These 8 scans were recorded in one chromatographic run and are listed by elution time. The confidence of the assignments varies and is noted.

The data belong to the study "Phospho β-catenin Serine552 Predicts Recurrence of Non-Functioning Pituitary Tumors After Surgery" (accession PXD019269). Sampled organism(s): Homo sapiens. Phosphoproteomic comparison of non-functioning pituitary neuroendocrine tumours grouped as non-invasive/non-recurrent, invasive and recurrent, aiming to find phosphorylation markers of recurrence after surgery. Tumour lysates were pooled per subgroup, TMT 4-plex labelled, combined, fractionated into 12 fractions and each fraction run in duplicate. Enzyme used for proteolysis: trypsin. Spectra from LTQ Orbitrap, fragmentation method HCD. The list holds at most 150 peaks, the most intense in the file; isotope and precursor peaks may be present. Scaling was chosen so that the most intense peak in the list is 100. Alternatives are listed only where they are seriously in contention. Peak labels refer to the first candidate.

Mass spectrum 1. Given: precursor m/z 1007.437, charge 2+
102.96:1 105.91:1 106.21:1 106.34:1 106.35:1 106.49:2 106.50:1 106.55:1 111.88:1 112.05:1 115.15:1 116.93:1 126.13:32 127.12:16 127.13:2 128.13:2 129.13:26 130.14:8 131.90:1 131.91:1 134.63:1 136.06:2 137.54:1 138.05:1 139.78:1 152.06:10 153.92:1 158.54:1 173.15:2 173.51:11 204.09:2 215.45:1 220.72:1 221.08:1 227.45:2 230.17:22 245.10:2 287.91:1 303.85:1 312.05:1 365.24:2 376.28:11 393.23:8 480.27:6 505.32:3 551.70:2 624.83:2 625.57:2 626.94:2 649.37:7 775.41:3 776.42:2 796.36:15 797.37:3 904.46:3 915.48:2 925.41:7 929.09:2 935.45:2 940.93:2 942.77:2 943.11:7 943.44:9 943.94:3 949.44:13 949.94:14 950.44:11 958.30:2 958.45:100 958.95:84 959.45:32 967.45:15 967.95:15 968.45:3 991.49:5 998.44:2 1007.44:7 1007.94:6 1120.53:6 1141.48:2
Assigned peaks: 376.28 y1 +K[+229.1629]; 505.32 y2 +E; 649.37 y4 +GS; 393.23 b1 +[+229.1629]-Y; 480.27 b2 +S; 796.36 b5 +SND; 925.41 b6 +E; 1141.48 b8 +SE; 775.41 y6-98; 904.46 y7-98; 991.49 y8-98; 1120.53 y9-98; 365.24 a1; 958.45 precursor-98^2+; 998.44 precursor-18^2+; 1007.44 precursor^2+; 230.17 intact tag; 126.13 reporter ion; 127.12 reporter ion; 127.13 reporter ion; 128.13 reporter ion; 129.13 reporter ion; 130.14 reporter ion; 776.42 y6-98 isotope; 797.37 b5 isotope; 958.95 precursor-98^2+ isotope; 959.45 precursor-98^2+ 2nd isotope; 1007.94 precursor^2+ isotope
Peptide call: [+229.1629]-YSSNDESEGS[+79.9663]GSEK[+229.1629]
Posterior probability: 95%
Also possible: none

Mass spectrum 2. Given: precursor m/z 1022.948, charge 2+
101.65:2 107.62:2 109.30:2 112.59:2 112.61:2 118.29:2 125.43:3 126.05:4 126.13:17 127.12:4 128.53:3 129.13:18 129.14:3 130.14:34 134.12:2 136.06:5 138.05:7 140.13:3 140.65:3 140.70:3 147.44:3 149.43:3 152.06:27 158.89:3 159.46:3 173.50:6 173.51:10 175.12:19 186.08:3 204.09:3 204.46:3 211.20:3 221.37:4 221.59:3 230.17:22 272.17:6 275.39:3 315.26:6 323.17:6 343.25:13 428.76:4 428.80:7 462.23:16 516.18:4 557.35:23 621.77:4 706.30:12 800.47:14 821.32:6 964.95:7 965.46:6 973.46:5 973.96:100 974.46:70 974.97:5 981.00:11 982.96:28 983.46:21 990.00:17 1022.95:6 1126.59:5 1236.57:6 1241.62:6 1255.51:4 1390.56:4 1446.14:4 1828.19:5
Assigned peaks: 175.12 y1 +R; 462.23 y4 +ATD; 706.30 y6 +ED; 821.32 y7 +D; 343.25 b1 +[+229.1629]-I; 557.35 b3 +VD; 800.47 b6 +SGV; 1390.56 y13-98; 1126.59 b9-98; 1241.62 b10-98; 315.26 a1; 973.96 precursor-98^2+; 1022.95 precursor^2+; 230.17 intact tag; 126.13 reporter ion; 127.12 reporter ion; 129.13 reporter ion; 129.14 reporter ion; 130.14 reporter ion; 974.46 precursor-98^2+ isotope; 974.97 precursor-98^2+ 2nd isotope
Peptide call: [+229.1629]-IVDSGVQT[+79.9663]DDEDATDR
Posterior probability: 90%
Also possible: none

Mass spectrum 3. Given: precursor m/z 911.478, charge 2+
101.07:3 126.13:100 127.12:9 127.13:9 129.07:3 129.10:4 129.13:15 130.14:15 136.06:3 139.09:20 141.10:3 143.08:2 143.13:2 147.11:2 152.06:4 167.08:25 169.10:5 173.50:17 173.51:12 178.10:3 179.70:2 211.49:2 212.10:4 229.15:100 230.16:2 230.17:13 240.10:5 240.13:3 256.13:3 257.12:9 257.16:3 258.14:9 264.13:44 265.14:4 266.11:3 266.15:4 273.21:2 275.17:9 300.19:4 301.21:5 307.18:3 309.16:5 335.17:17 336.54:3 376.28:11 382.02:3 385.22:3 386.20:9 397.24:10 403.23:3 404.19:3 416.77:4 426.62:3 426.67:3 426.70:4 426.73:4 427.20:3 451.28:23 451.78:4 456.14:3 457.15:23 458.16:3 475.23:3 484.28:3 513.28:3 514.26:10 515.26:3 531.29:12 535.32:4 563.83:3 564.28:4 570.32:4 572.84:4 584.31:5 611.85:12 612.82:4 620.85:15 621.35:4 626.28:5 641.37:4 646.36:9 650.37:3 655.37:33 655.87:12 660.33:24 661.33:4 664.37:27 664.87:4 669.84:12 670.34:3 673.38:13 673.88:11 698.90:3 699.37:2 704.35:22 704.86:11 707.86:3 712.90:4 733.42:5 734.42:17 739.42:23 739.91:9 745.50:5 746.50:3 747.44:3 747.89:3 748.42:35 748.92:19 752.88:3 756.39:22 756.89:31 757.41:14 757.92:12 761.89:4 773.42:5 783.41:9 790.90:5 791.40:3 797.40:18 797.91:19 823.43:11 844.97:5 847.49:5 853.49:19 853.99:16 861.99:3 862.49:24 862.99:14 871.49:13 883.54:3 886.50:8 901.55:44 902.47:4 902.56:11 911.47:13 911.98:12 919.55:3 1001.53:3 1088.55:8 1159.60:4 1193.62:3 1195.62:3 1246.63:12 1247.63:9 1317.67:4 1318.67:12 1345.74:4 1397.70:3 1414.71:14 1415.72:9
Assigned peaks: 229.15 y2 +PL; 300.19 y3 +A; 397.24 y4 +P; 484.28 y5 +S; 823.43 y9; 301.21 b1 +[+229.1629]-A; 745.50 b3 +SK[+229.1629]; 584.31 b7^2+; 612.82 b8^2+ +G; 669.84 b9^2+ +N; 761.89 b11^2+ +SP; 797.40 b12^2+ +A; 901.55 b5-98; 535.32 b7-98^2+; 563.83 b8-98^2+; 620.85 b9-98^2+; 664.37 b10-98^2+; 704.35 b10-18^2+; 712.90 b11-98^2+; 752.88 b11-18^2+; 748.42 b12-98^2+; 273.21 a1; 862.49 precursor-98^2+; 902.47 precursor-18^2+; 911.47 precursor^2+; 256.13 SPA internal; 266.15 PAP internal; 427.20 PAGNS internal; 230.17 intact tag; 126.13 reporter ion; 127.12 reporter ion; 127.13 reporter ion; 129.13 reporter ion; 130.14 reporter ion; 230.16 y2 isotope; 621.35 b9-98^2+ isotope; 664.87 b10-98^2+ isotope; 670.34 b9^2+ isotope; 704.86 b10-18^2+ isotope; 746.50 b3 isotope; 748.92 b12-98^2+ isotope; 797.91 b12^2+ isotope; 862.99 precursor-98^2+ isotope; 902.56 b5-98 isotope; 911.98 precursor^2+ isotope
Peptide call: [+229.1629]-ASK[+229.1629]SS[+79.9663]PAGNSPAPL
Posterior probability: 95%
Also possible: none

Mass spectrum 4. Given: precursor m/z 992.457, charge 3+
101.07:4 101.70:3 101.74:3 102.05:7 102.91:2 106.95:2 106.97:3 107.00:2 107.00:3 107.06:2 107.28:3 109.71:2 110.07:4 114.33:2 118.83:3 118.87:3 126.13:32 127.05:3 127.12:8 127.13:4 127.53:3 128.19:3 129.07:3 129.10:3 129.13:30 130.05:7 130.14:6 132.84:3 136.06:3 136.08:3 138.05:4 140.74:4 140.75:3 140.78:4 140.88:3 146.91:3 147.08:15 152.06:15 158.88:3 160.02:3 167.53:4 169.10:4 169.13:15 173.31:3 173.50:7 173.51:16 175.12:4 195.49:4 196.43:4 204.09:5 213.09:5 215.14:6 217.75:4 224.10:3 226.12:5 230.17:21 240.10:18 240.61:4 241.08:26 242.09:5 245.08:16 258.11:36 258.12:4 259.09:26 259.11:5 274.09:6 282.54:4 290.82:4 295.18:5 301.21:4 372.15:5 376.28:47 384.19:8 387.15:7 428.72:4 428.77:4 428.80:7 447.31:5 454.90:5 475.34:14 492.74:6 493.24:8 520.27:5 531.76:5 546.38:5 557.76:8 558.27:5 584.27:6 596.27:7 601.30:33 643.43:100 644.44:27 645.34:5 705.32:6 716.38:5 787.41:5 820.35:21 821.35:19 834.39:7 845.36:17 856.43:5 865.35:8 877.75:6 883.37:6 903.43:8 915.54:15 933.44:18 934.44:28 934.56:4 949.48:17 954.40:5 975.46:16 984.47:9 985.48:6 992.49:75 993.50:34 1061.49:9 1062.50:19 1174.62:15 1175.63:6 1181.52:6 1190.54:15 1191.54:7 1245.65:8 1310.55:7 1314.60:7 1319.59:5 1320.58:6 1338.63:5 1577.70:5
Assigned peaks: 376.28 y1 +K[+229.1629]; 475.34 y2 +V; 546.38 y3 +A; 643.43 y4 +P; 915.54 y7 +GSQ; 1174.62 y10 +GSD; 1245.65 y11 +A; 301.21 b1 +[+229.1629]-A; 883.37 b6; 954.40 b7 +A; 1181.52 b9 +QV; 1310.55 b10 +E; 601.30 b4-98; 865.35 b6-18; 856.43 b7-98; 984.47 b8-98; 384.19 PSAQ internal; 101.07 immonium Q; 102.05 immonium E; 230.17 intact tag; 126.13 reporter ion; 127.12 reporter ion; 127.13 reporter ion; 129.13 reporter ion; 130.14 reporter ion; 644.44 y4 isotope; 985.48 b8-98 isotope; 1175.63 y10 isotope
Peptide call: [+229.1629]-AC[+57.0215]AS[+79.9663]PSAQVEGS[+79.9663]PVAGSDGSQPAVK[+229.1629]
Posterior probability: 98%
Also possible: none

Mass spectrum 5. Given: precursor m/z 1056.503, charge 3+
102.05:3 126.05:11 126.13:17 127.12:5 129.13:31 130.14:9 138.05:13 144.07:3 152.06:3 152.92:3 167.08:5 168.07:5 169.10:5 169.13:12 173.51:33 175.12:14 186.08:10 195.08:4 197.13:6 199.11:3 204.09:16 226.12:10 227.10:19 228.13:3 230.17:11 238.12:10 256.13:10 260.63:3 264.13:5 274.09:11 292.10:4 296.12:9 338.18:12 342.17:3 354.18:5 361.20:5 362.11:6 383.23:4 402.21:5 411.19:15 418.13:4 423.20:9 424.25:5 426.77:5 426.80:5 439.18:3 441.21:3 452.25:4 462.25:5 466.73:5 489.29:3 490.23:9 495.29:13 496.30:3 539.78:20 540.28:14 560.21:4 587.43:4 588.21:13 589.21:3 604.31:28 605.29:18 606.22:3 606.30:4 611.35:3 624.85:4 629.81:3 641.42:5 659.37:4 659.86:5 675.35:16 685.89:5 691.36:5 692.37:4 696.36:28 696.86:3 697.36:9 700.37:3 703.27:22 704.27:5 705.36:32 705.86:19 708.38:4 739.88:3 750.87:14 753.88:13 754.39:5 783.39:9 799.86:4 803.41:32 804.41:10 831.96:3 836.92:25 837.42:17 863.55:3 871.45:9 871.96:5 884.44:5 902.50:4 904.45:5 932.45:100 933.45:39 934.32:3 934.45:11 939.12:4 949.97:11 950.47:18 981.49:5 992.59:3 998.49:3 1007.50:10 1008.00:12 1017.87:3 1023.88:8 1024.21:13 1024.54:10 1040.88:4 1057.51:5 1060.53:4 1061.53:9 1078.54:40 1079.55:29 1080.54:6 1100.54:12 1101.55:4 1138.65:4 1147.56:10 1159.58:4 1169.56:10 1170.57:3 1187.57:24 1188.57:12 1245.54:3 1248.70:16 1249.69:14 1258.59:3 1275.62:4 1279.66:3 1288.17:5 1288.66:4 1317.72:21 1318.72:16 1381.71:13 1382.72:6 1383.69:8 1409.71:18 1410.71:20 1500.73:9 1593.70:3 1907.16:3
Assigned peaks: 175.12 y1 +R; 361.20 y2 +W; 462.25 y3 +T; 696.36 y5 +PH; 783.39 y6 +S; 884.44 y7 +T; 981.49 y8 +P; 1078.54 y9 +P; 539.78 y9^2+; 1245.54 y10 +S[+79.9663]; 799.86 y13^2+ +PQQ; 489.29 b3 +[+229.1629]-TSA; 604.31 b4 +D; 675.35 b5 +A; 803.41 b6 +Q; 932.45 b7 +E; 1100.54 b9 +PA; 1187.57 b10 +S; 1383.69 b12 +PV; 1060.53 y9-18; 1147.56 y10-98; 1275.62 y11-98; 1500.73 y13-98; 750.87 y13-98^2+; 1169.56 b10-18; 904.45 a7; 1159.58 a10; 238.12 PAS-18 internal; 256.13 PAS internal; 354.18 PQQ internal; 362.11 S[+79.9663]PP internal; 383.23 SPVV internal; 423.20 TSPH internal; 441.21 SPQQ internal; 452.25 PASPV internal; 102.05 immonium E; 230.17 intact tag; 126.13 reporter ion; 127.12 reporter ion; 129.13 reporter ion; 130.14 reporter ion; 540.28 y9^2+ isotope; 697.36 y5 isotope; 804.41 b6 isotope; 933.45 b7 isotope; 934.45 b7 2nd isotope; 1079.55 y9 isotope; 1080.54 y9 2nd isotope; 1101.55 b9 isotope; 1170.57 b10-18 isotope; 1188.57 b10 isotope
Peptide call: [+229.1629]-TSADAQEPASPVVSPQQS[+79.9663]PPTSPHTWR
Posterior probability: 99%
Also possible: none

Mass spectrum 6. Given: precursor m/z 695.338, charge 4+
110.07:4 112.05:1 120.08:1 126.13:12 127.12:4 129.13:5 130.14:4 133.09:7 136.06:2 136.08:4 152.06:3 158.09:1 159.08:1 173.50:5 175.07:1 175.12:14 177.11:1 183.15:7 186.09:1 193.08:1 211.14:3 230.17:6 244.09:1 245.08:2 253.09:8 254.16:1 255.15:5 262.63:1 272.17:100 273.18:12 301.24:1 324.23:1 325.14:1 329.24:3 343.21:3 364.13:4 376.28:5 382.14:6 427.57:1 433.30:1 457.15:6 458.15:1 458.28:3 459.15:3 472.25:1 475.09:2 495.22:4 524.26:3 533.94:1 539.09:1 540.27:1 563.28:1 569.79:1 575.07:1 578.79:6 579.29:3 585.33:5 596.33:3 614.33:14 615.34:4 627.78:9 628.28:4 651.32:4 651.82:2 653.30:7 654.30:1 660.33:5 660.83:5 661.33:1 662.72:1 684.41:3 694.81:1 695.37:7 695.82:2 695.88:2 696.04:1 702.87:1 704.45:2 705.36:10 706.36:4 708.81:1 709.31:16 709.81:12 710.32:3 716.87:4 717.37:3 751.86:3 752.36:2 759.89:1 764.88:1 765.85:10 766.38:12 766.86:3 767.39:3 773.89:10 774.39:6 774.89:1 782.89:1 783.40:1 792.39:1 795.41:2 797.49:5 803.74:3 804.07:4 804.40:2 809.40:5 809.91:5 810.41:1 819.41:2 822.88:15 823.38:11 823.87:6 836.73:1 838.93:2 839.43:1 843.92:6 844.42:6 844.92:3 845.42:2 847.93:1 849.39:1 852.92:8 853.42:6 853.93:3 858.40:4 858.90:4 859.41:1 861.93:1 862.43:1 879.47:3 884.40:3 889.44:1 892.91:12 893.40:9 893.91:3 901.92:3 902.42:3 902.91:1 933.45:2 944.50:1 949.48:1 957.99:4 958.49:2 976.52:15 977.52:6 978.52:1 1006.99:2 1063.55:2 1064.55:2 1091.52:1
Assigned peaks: 175.12 y1 +R; 272.17 y2 +P; 524.26 y4 +HD; 262.63 y4^2+; 653.30 y5 +E; 766.38 y6 +I; 879.47 y7 +I; 976.52 y8 +P; 1063.55 y9 +S; 329.24 b1 +[+229.1629]-V; 458.28 b2 +E; 627.78 b9^2+; 709.31 b10^2+ +Y; 765.85 b11^2+ +I; 822.88 b12^2+ +N; 858.40 b13^2+ +A; 901.92 b14^2+ +S; 1006.99 b16^2+ +PI; 158.09 y1-17; 254.16 y2-18; 255.15 y2-17; 614.33 b4-98; 578.79 b9-98^2+; 660.33 b10-98^2+; 716.87 b11-98^2+; 773.89 b12-98^2+; 809.40 b13-98^2+; 849.39 b13-18^2+; 852.92 b14-98^2+; 892.91 b14-18^2+; 957.99 b16-98^2+; 301.24 a1; 159.08 AS internal; 183.15 PI-28 internal; 186.09 NA internal; 211.14 PI internal; 253.09 HD internal; 324.23 PII internal; 364.13 EHD-18 internal; 382.14 EHD internal; 495.22 IEHD internal; 705.36 PIIEHD internal; 110.07 immonium H; 136.08 immonium Y; 230.17 intact tag; 126.13 reporter ion; 127.12 reporter ion; 129.13 reporter ion; 130.14 reporter ion; 273.18 y2 isotope; 579.29 b9-98^2+ isotope; 615.34 b4-98 isotope; 628.28 b9^2+ isotope; 654.30 y5 isotope; 660.83 b10-98^2+ isotope; 661.33 b10-98^2+ 2nd isotope; 706.36 PIIEHD internal isotope; 709.81 b10^2+ isotope; 710.32 b10^2+ 2nd isotope; 717.37 b11-98^2+ isotope; 767.39 y6 isotope; 774.39 b12-98^2+ isotope; 774.89 b12-98^2+ 2nd isotope; 809.91 b13-98^2+ isotope; 810.41 b13-98^2+ 2nd isotope; 823.38 b12^2+ isotope; 823.87 b12^2+ 2nd isotope; 853.42 b14-98^2+ isotope; 853.93 b14-98^2+ 2nd isotope; 858.90 b13^2+ isotope; 859.41 b13^2+ 2nd isotope; 893.40 b14-18^2+ isotope; 893.91 b14-18^2+ 2nd isotope; 902.42 b14^2+ isotope; 902.91 b14^2+ 2nd isotope; 958.49 b16-98^2+ isotope; 977.52 y8 isotope; 978.52 y8 2nd isotope; 1064.55 y9 isotope
Peptide call: [+229.1629]-VESS[+79.9663]PSRSDYINASPIIEHDPR
Posterior probability: 60%
Also possible: [+229.1629]-VES[+79.9663]SPSRSDYINASPIIEHDPR (20%); [+229.1629]-VESSPS[+79.9663]RSDYINASPIIEHDPR (5%); [+229.1629]-VESSPSRS[+79.9663]DYINASPIIEHDPR (5%)
Too few site-determining ions to place the modification firmly.

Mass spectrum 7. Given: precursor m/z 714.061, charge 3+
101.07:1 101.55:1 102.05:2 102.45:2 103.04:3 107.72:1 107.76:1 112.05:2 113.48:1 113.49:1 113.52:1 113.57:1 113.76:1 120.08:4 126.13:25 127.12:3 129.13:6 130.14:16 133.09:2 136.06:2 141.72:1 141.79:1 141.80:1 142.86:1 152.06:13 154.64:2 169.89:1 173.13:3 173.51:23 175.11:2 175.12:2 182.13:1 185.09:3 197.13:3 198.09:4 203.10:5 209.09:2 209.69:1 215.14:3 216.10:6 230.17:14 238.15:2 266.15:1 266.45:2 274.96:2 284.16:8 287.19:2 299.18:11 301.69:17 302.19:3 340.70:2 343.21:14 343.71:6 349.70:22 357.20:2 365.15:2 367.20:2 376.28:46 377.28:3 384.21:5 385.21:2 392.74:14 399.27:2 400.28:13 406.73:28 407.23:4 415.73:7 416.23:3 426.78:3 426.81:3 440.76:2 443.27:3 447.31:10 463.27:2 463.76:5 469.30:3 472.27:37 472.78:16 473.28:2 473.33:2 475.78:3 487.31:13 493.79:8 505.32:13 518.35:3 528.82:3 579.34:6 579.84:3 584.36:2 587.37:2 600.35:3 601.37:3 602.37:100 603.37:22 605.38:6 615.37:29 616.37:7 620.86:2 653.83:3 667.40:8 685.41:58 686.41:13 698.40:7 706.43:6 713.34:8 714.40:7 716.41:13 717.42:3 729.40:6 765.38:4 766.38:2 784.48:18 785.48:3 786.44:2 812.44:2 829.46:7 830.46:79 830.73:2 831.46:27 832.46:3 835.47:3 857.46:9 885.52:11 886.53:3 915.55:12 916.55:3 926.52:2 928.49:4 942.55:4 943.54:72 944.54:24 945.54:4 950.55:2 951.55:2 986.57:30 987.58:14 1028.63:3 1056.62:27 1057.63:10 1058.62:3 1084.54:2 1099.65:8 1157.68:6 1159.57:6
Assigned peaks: 376.28 y1 +K[+229.1629]; 505.32 y2 +E; 602.37 y3 +P; 301.69 y3^2+; 287.19 b1 +[+229.1629]-G; 400.28 b2 +I; 487.31 b3 +S; 615.37 b4 +Q; 716.41 b5 +T; 830.46 b6 +N; 943.54 b7 +L; 1056.62 b8 +I; 1157.68 b9 +T; 584.36 y3-18; 685.41 y4-98; 765.38 y4-18; 343.21 y4-98^2+; 784.48 y5-98; 392.74 y5-98^2+; 885.52 y6-98; 443.27 y6-98^2+; 986.57 y7-98; 493.79 y7-98^2+; 1099.65 y8-98; 469.30 b3-18; 698.40 b5-18; 812.44 b6-18; 926.52 b7-17; 587.37 a4; 915.55 a7; 1028.63 a8; 175.11 TT-28 internal; 185.09 TT-18 internal; 197.13 IT-18 internal; 198.09 SQ-18 internal; 203.10 TT internal; 215.14 IT internal; 216.10 SQ internal; 101.07 immonium Q; 102.05 immonium E; 230.17 intact tag; 126.13 reporter ion; 127.12 reporter ion; 129.13 reporter ion; 130.14 reporter ion; 302.19 y3^2+ isotope; 343.71 y4-98^2+ isotope; 377.28 y1 isotope; 603.37 y3 isotope; 616.37 b4 isotope; 686.41 y4-98 isotope; 717.42 b5 isotope; 766.38 y4-18 isotope; 785.48 y5-98 isotope; 831.46 b6 isotope; 832.46 b6 2nd isotope; 916.55 a7 isotope; 944.54 b7 isotope; 945.54 b7 2nd isotope; 987.58 y7-98 isotope; 1057.63 b8 isotope; 1058.62 b8 2nd isotope
Peptide call: [+229.1629]-GISQTNLITTVT[+79.9663]PEK[+229.1629]
Posterior probability: 99%
Also possible: none

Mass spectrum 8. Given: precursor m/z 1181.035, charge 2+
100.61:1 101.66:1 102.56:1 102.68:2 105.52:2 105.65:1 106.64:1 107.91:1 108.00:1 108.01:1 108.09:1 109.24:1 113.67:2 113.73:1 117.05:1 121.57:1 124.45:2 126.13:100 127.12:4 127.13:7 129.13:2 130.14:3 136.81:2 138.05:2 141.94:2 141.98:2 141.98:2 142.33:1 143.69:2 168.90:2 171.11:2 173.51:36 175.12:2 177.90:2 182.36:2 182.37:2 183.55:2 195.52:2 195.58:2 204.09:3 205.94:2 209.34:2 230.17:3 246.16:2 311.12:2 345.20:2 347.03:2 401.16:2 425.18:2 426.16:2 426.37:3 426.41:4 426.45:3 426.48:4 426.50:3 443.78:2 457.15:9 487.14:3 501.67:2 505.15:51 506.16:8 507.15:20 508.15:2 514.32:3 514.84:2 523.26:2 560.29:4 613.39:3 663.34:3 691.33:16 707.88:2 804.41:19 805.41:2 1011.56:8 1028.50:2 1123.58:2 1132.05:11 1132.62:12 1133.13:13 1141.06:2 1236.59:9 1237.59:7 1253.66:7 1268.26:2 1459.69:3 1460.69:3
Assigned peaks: 175.12 y1 +R; 523.26 y5; 1236.59 y12; 345.20 b1 +[+229.1629]-D; 560.29 b3 +TN; 691.33 b4 +M; 804.41 b5 +I; 1459.69 y15-98; 663.34 a4; 1132.05 precursor-98^2+; 230.17 intact tag; 126.13 reporter ion; 127.12 reporter ion; 127.13 reporter ion; 129.13 reporter ion; 130.14 reporter ion; 805.41 b5 isotope; 1237.59 y12 isotope; 1460.69 y15-98 isotope
Peptide call: [+229.1629]-DTNMIPGS[+79.9663]PGSTELEGGFSR
Posterior probability: 90%
Also possible: none